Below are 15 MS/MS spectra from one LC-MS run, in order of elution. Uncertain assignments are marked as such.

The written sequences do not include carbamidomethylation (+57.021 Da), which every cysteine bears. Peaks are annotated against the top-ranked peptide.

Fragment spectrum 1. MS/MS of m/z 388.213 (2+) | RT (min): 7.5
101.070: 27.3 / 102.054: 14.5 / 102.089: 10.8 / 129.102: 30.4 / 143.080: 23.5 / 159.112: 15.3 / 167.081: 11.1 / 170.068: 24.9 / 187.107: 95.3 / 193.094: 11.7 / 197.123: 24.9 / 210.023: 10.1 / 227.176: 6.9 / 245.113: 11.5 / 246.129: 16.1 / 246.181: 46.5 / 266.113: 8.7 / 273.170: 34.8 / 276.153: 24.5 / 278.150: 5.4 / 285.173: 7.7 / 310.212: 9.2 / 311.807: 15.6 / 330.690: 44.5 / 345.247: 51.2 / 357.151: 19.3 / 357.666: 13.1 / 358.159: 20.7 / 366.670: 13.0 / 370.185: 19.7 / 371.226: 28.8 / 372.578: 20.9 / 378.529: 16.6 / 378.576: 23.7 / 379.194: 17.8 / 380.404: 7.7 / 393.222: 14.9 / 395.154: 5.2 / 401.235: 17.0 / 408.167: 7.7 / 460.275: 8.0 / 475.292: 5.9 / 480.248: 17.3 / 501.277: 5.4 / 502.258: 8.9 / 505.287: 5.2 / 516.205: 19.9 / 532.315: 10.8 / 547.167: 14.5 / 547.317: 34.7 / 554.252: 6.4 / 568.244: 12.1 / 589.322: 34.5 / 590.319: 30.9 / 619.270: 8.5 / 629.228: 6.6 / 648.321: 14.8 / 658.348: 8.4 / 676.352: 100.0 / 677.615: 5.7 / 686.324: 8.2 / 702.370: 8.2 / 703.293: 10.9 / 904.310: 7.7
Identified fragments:
Imm-E 102.054
y1-H2O 129.102
a2 159.112
b2 187.107
y2 276.153
y3-H2O 371.226
y4 460.275
y5 589.322
y6-H2O 658.348
y6 676.352
Call: VSEAIEK
Certainty: 95%
Modified residues: none
Bond coverage: 4 of 6
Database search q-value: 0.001
Observed mass: 774.411 Da

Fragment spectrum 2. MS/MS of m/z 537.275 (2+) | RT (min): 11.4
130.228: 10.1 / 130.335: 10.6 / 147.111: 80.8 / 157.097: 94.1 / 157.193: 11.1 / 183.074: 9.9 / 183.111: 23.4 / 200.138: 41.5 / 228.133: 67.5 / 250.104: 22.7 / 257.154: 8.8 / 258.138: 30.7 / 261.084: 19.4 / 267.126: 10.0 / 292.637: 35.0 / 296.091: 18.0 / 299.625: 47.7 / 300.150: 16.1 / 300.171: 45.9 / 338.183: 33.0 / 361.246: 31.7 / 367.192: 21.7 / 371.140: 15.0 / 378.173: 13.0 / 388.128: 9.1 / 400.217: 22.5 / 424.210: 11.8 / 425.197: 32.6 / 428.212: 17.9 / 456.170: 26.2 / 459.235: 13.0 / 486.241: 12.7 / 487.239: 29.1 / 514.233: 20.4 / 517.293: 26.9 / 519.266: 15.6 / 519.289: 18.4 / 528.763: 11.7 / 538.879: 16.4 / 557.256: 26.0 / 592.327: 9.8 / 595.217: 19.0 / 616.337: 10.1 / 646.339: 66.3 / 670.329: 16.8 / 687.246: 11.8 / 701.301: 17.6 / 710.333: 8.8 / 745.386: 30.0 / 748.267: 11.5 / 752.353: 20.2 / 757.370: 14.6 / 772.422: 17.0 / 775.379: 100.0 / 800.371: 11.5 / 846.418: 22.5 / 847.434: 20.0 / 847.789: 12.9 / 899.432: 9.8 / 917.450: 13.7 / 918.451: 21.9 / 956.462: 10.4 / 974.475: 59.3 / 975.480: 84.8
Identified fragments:
y1 147.111
b2 157.097
a3 200.138
b3 228.133
a5 400.217
b5 428.212
y8++ 459.235
y4 517.293
parent-NH3++ 528.763
b6 557.256
y5 646.339
y6-H2O 757.370
y6 775.379
y7 846.418
y8-H2O 899.432
y8 917.450
y9-H2O 956.462
y9 974.475
Call: VGAAEEELQK
Certainty: 99%
Modified residues: none
Bond coverage: 7 of 9
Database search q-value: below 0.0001
Observed mass: 1072.535 Da

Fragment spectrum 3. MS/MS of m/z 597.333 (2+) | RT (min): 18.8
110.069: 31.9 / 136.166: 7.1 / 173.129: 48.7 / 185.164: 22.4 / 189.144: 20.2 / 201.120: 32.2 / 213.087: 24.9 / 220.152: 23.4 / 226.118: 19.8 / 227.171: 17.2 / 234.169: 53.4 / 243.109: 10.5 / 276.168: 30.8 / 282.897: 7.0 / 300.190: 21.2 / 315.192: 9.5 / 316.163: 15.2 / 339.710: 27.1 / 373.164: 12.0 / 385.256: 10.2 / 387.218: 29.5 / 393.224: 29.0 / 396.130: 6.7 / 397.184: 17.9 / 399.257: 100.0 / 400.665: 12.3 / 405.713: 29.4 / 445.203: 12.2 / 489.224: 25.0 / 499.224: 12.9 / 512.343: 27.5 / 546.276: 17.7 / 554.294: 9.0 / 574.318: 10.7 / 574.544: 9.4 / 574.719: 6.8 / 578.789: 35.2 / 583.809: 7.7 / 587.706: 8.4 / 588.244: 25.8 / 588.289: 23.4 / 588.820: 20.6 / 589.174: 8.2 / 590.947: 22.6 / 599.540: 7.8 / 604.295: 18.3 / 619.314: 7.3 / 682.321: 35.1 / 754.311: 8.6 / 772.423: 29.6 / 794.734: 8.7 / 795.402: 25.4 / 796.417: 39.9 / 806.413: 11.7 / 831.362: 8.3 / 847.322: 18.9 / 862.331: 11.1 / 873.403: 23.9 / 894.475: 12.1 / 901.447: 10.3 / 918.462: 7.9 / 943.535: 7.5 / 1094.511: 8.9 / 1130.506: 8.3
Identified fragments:
Imm-H 110.069
a2 173.129
b2 201.120
b3 300.190
y3-NH3 316.163
b4 399.257
b5 512.343
parent-NH3++ 588.820
y6 682.321
y7 795.402
y8 894.475
Call: SIVVIHPDTGR
Certainty: 90%
Modified residues: none
Bond coverage: 4 of 10
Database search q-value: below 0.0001
Observed mass: 1192.651 Da

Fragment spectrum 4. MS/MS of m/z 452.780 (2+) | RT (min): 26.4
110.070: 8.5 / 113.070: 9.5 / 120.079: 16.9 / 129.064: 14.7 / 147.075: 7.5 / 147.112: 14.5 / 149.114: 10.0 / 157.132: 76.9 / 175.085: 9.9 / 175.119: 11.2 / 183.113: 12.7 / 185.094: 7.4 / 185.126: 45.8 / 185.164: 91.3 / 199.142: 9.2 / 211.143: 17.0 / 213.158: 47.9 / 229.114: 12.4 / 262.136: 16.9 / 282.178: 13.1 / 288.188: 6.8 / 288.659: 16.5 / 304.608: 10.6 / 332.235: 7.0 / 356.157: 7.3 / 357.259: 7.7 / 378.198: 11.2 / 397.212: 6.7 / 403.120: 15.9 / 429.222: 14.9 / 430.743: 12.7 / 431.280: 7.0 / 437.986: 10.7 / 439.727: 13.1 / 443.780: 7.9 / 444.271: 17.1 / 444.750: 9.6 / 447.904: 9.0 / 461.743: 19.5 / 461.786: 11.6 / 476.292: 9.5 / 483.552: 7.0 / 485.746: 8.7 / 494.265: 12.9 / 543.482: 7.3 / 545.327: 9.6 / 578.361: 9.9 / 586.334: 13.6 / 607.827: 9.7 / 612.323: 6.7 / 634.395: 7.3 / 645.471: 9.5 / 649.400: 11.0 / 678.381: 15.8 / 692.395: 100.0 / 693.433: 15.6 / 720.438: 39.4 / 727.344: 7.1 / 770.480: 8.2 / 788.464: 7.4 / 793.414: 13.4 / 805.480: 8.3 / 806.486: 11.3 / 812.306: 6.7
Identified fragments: nothing assigned
Call: unassigned
Observed mass: 903.545 Da

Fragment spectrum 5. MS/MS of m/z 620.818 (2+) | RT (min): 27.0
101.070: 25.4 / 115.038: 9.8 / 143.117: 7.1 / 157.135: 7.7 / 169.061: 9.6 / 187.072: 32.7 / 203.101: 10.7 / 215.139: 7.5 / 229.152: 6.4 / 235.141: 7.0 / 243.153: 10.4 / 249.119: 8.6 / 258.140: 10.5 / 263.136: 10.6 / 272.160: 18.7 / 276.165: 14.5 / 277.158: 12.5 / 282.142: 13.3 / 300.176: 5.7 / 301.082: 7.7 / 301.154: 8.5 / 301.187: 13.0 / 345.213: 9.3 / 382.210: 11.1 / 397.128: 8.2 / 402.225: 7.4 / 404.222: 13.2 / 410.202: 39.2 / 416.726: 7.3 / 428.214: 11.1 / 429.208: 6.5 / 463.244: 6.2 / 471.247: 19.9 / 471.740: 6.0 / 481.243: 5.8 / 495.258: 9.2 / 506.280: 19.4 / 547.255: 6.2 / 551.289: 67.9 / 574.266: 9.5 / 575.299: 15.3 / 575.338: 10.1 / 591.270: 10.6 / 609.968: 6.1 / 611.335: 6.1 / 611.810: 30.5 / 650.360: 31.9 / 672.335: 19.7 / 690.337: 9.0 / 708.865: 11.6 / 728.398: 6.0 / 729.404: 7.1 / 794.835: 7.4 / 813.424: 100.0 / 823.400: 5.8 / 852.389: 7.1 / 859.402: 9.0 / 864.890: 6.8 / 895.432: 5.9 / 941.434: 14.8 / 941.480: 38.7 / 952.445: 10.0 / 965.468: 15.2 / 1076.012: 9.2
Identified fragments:
Imm-Q 101.070
b2-H2O 169.061
b2 187.072
YV-CO internal 235.141
YV internal 263.136
a3 272.160
y2 276.165
b3-H2O 282.142
y3 404.222
b4-H2O 410.202
b4 428.214
y7++ 471.247
y4 551.289
b5 591.270
parent-H2O++ 611.810
y5 650.360
b6-H2O 672.335
b6 690.337
y6 813.424
y7 941.480
b8 965.468
Call: EGIQYVFQTR
Certainty: 99%
Modified residues: none
Bond coverage: 7 of 9
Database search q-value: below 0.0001
Observed mass: 1239.621 Da

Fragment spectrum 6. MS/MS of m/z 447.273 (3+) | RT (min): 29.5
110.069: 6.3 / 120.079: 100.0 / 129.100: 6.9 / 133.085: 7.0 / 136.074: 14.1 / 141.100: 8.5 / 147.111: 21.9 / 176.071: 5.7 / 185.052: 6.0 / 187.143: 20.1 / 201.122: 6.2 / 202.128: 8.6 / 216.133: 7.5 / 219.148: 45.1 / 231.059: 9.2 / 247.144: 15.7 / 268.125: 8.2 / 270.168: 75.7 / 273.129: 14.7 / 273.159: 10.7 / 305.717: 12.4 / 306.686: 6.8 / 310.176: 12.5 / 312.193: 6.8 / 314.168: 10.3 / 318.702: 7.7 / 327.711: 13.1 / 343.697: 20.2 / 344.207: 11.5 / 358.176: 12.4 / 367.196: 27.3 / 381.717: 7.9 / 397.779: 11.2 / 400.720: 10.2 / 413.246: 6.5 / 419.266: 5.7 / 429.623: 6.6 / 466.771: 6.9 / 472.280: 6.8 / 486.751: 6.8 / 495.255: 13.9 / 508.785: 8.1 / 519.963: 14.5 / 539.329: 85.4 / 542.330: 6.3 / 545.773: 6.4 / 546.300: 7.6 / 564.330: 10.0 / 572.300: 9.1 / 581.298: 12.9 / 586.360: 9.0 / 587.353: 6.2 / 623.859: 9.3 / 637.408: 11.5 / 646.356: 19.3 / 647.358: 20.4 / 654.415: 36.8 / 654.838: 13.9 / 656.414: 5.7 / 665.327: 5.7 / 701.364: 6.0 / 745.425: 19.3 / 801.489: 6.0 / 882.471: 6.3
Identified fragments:
Imm-F 120.079
a2 187.143
y5++ 270.168
PTL internal 312.193
b6-H2O++ 318.702
b6++ 327.711
y6++ 343.697
y5 539.329
b6 654.415
b7 801.489
Call: TLKPTLFPAVPR
Certainty: 60%
Observed mass: 1338.797 Da

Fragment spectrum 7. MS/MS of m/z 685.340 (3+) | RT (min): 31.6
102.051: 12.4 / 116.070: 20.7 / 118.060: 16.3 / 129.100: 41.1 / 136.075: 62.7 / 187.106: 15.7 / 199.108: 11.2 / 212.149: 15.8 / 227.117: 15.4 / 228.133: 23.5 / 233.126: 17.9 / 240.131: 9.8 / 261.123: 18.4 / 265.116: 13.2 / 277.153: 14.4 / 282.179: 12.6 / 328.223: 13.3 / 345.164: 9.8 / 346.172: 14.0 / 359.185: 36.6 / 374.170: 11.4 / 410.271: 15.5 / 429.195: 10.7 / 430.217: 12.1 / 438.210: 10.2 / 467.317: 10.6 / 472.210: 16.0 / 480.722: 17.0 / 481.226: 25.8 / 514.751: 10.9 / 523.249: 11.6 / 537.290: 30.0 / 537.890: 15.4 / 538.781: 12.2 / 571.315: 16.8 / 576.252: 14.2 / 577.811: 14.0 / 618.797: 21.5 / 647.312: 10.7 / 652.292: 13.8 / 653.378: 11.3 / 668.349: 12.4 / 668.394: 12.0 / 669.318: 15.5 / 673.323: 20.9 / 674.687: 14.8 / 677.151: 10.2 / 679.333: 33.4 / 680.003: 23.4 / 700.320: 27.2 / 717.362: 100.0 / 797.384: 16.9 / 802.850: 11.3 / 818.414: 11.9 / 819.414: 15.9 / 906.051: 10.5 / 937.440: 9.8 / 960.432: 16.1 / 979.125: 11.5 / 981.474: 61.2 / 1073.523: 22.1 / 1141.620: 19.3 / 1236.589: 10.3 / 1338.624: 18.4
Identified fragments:
Imm-Y 136.075
TPF internal 346.172
y7++ 359.185
b4 472.210
b8++ 480.722
y10-H2O++ 538.781
b10++ 618.797
b11++ 669.318
parent-H2O+++ 679.333
b6 700.320
y7 717.362
b7 797.384
y8 818.414
b8 960.432
y9 981.474
b9 1073.523
b10 1236.589
Call: NKDNIDPYIYTPFGSGPR
Certainty: 90%
Modified residues: none
Bond coverage: 7 of 17
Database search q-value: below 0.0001
Observed mass: 2052.998 Da

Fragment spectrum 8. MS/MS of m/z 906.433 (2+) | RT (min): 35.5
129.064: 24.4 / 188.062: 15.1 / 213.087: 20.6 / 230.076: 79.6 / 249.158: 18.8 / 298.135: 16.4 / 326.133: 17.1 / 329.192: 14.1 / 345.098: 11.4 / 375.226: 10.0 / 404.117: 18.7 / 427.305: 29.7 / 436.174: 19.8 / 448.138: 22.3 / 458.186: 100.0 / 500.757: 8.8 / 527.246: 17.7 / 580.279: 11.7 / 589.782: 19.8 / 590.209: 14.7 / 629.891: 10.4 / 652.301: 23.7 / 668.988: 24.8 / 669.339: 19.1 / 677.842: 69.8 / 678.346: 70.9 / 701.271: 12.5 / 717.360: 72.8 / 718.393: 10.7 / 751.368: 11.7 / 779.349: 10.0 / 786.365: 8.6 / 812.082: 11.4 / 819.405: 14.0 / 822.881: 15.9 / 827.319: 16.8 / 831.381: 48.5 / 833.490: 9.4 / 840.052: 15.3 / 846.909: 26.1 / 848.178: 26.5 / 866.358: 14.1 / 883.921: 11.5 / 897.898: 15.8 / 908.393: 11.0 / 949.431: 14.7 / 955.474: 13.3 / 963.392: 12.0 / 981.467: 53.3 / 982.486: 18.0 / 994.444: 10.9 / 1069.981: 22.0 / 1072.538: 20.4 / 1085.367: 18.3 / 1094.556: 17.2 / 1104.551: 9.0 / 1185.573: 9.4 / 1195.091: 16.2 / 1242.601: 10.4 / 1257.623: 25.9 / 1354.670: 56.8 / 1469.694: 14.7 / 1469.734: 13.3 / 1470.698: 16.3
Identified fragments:
DP internal 213.087
b2 230.076
b3-NH3 326.133
y3 329.192
b4 458.186
y12++ 677.842
y12++ isotope 678.346
b6-NH3 701.271
y7 717.360
b7 831.381
y9 981.467
b8 994.444
y10 1094.556
y11 1257.623
y12 1354.670
y13 1469.694
y13 isotope 1470.698
Call: DNIDPYIYTPFGSGPR
Certainty: 99%
Modified residues: none
Bond coverage: 9 of 15
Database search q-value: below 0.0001
Observed mass: 1810.851 Da

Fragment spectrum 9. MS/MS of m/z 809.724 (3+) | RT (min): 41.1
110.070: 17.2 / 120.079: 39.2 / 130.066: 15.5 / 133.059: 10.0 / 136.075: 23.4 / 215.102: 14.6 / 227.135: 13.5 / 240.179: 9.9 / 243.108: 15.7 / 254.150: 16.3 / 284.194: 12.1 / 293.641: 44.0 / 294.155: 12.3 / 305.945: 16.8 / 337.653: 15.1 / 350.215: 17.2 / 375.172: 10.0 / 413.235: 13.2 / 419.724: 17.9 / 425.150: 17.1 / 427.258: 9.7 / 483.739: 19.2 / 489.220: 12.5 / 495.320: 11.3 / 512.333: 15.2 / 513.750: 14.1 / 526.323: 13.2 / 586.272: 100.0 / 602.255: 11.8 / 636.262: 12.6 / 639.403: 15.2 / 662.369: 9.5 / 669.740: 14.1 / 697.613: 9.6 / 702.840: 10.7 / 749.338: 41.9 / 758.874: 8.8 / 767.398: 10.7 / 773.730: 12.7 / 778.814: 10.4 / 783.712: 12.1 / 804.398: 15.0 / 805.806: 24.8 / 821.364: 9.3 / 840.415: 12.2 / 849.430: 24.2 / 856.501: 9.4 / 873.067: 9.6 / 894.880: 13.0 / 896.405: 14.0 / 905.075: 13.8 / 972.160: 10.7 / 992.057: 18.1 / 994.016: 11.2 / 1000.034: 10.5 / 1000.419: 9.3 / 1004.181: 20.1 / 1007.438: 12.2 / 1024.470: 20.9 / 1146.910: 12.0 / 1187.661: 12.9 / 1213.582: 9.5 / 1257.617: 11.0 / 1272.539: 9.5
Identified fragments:
Imm-F 120.079
Imm-Y 136.075
GAN internal 243.108
b3 284.194
y5++ 293.641
y6++ 375.172
LELG internal 413.235
y4 489.220
b5 526.323
y5 586.272
b6 639.403
y6 749.338
y16++ 894.880
y7 896.405
y8-NH3 1007.438
y8 1024.470
Call: VALLELGCGTGANFQFYPPGCR
Certainty: 90%
Modified residues: only the fixed ones
Bond coverage: 8 of 21
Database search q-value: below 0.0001
Observed mass: 2426.150 Da

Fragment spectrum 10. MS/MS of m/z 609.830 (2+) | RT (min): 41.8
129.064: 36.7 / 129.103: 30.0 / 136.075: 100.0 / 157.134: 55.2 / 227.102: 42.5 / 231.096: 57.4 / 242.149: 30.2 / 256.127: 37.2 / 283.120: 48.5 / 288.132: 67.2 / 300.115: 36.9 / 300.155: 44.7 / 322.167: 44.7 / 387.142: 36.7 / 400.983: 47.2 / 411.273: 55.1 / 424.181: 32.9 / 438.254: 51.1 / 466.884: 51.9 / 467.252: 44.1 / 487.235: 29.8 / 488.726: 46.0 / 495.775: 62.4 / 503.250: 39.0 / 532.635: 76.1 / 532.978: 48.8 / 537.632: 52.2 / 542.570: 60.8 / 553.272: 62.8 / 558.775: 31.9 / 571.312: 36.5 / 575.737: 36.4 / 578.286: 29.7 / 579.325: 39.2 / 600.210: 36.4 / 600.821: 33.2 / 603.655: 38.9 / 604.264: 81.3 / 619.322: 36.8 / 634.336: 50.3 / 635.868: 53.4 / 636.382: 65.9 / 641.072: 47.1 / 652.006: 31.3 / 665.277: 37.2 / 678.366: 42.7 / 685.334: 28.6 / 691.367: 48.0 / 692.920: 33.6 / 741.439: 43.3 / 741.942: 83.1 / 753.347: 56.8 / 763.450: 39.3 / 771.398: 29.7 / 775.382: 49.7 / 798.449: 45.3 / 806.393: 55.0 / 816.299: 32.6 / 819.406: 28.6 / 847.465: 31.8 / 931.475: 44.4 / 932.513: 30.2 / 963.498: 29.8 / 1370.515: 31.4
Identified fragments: nothing assigned
Call: unknown
Observed mass: 1217.645 Da

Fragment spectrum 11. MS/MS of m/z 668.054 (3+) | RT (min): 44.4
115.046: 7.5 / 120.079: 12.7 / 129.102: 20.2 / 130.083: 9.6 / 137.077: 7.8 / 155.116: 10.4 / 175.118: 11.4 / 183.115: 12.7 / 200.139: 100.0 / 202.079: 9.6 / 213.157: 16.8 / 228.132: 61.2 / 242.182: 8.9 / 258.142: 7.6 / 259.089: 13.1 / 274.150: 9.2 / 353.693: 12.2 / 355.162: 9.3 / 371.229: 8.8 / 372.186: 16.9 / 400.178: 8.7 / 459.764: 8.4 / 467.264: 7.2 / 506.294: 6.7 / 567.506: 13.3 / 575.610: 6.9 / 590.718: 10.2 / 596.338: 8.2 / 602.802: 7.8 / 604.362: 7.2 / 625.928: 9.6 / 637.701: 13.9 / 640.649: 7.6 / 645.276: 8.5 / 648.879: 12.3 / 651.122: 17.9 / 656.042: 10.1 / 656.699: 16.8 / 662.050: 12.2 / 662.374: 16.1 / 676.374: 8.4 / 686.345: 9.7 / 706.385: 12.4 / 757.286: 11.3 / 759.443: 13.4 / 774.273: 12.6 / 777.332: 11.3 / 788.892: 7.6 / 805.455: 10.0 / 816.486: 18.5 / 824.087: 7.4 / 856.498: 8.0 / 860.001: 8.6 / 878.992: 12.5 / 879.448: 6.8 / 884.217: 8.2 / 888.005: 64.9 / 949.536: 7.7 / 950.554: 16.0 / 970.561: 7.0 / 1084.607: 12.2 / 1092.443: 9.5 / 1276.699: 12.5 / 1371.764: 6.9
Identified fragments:
Imm-F 120.079
y1-H2O 129.102
y1-NH3 130.083
a2 200.139
LV internal 213.157
b2 228.132
LGS internal 258.142
y6++ 353.693
b4-NH3 355.162
LGSL internal 371.229
b4 372.186
y8++ 459.764
b5-H2O 467.264
b13++ 648.879
parent-H2O+++ 662.050
parent-NH3+++ 662.374
y6 706.385
y14++ 759.443
y7 805.455
y17-H2O++ 878.992
y17++ 888.005
b11 1084.607
y12 1276.699
Call: NLGSLLKPGGFLVIM(ox)DALK
Certainty: 90%
Modified residues: oxidation on M15
Bond coverage: 7 of 18
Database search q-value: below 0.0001
Observed mass: 2001.140 Da

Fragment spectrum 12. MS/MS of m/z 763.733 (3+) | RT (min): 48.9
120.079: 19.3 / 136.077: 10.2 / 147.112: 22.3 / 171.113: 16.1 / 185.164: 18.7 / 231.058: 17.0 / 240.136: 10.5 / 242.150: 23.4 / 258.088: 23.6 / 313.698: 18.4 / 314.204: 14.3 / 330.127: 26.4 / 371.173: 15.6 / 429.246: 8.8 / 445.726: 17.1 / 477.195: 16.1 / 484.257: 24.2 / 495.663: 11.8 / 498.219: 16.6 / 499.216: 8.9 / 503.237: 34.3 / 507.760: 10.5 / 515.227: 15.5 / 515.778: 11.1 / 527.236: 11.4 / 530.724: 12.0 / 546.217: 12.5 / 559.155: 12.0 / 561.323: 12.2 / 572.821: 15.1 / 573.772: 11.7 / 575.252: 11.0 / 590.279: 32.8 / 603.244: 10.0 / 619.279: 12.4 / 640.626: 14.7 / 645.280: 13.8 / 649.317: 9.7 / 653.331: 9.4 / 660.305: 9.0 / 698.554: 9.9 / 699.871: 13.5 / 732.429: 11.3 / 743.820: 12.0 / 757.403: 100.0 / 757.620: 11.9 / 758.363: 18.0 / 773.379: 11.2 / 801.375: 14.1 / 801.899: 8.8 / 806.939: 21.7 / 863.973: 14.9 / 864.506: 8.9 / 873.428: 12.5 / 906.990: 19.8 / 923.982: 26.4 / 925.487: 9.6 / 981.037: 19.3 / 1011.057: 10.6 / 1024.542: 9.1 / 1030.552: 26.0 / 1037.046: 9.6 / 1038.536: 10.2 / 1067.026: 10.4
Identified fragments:
Imm-F 120.079
y1 147.112
b2 231.058
b3 330.127
PCI internal 371.173
b4 477.195
PCIL internal 484.257
y10++ 515.778
y5 561.323
b5 590.279
y13-H2O++ 699.871
y14++ 757.403
b7-H2O 758.363
y15++ 806.939
b8 873.428
y17++ 906.990
y10 1030.552
Call: DDVFLSVPCILGQNGISDLVK
Certainty: 99%
Modified residues: only the fixed ones
Bond coverage: 10 of 20
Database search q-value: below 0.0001
Observed mass: 2288.177 Da

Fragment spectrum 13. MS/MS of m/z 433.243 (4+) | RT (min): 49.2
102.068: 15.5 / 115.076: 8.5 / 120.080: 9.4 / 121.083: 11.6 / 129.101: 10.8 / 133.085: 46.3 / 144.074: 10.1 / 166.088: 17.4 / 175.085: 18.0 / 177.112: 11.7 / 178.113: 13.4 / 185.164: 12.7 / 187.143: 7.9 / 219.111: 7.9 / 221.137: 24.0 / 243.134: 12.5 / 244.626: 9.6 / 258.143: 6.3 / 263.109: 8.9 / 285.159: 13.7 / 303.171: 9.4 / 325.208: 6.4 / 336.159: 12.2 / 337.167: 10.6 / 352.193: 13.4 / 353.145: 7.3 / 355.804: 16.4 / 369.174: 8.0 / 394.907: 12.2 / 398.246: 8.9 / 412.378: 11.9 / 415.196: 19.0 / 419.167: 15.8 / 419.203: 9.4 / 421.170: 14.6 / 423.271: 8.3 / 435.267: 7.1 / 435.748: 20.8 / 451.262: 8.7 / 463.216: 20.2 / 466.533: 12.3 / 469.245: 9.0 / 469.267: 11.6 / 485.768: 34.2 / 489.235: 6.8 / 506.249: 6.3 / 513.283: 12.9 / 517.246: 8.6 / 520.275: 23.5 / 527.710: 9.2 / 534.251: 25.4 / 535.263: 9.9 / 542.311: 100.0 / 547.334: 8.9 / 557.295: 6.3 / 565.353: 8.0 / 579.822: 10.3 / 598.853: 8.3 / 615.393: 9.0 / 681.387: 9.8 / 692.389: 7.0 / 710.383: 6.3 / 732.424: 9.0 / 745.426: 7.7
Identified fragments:
Imm-F 120.080
y1-H2O 129.101
y2-H2O 258.143
ITH internal 352.193
ITHV internal 451.262
b4 463.216
y8++ 485.768
y4 520.275
b5 534.251
y9++ 542.311
y10++ 598.853
y6 732.424
Call: FSLDALITHVLPFEK
Certainty: 90%
Modified residues: none
Bond coverage: 6 of 14
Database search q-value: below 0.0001
Observed mass: 1728.943 Da

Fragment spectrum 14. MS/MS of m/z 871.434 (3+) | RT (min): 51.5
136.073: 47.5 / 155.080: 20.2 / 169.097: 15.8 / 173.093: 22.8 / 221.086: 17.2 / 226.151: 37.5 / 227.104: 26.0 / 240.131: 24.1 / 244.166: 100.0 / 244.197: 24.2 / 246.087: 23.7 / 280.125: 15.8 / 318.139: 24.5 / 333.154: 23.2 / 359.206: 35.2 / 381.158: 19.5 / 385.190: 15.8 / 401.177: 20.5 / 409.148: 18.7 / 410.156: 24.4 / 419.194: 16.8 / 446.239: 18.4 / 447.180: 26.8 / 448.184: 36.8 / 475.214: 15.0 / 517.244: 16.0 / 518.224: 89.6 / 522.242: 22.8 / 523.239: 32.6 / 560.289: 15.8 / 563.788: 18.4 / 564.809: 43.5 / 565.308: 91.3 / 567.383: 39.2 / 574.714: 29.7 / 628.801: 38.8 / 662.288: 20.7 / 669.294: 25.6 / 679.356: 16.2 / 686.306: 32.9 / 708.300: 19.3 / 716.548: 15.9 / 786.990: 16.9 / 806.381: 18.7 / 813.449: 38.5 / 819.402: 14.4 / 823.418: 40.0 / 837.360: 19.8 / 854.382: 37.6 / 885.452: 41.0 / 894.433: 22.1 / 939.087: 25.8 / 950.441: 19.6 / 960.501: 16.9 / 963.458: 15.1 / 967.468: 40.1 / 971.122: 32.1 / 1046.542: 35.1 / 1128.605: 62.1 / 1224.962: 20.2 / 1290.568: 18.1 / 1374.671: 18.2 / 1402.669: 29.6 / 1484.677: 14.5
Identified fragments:
Imm-Y 136.073
APA internal 240.131
y2 244.166
b2 246.087
GQF internal 333.154
a3 381.158
b3 409.148
IGQF internal 446.239
PGYEA internal 518.224
b4 522.242
y10++ 564.809
y5 567.383
y7 813.449
y15++ 823.418
b7-NH3 837.360
b7 854.382
b8-NH3 950.441
y8 960.501
b8 967.468
y10 1128.605
b13 1484.677
Call: MNYIGQFLPGYEAPAFMDPLLPK
Certainty: 90%
Modified residues: none
Bond coverage: 10 of 22
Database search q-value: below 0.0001
Observed mass: 2611.280 Da

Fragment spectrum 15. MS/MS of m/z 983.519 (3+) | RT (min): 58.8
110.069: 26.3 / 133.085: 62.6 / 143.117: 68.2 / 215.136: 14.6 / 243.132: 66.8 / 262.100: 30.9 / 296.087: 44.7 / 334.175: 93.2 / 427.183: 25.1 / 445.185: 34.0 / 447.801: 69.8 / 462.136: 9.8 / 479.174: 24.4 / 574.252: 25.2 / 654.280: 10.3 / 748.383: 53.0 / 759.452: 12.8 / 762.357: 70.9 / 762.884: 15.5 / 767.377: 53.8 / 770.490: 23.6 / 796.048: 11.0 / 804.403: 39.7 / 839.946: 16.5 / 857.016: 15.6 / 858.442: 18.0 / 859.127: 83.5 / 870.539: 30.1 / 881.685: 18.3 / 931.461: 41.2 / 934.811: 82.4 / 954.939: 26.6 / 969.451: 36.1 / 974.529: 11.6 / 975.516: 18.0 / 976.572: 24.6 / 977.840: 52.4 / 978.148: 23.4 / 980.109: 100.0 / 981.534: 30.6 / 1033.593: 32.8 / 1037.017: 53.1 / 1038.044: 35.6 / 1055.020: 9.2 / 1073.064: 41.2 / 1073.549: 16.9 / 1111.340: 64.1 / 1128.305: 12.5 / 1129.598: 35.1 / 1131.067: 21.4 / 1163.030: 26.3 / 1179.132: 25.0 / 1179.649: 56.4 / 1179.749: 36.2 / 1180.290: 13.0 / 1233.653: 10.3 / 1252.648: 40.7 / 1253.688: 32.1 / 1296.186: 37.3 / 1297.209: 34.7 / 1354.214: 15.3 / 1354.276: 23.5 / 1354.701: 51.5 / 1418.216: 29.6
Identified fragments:
Imm-H 110.069
a2 215.136
b2 243.132
SFV internal 334.175
b4-H2O 427.183
b4 445.185
EDSF internal 479.174
b5-H2O 574.252
b7 804.403
y16++ 931.461
y8 976.572
parent-NH3+++ 977.840
y9 1033.593
y19++ 1073.064
y20++ 1129.598
y21++ 1179.132
y22++ 1252.648
y23++ 1296.186
y25++ 1418.216
Call: IEDSFVIAVLAEETHNFGLNFLQTIK
Certainty: 90%
Modified residues: none
Bond coverage: 10 of 25
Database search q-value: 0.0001
Observed mass: 2947.535 Da

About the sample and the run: The sample derives from Homo sapiens. Proteomic effects of CRISPR/Cas9-mediated POR knockdown in the human hepatic cell line HepaRG were studied. Two independent POR knockdown lines were compared with a vector control line using label-free LC-MS/MS, with three biological replicates each. Recorded for this sample: strain: HepaRG; material: differentiated HepaRG cells; genotype: vector control. Proteolysis: trypsin. The instrument in this experiment was 6550 iFunnel Q-TOF LC/MS.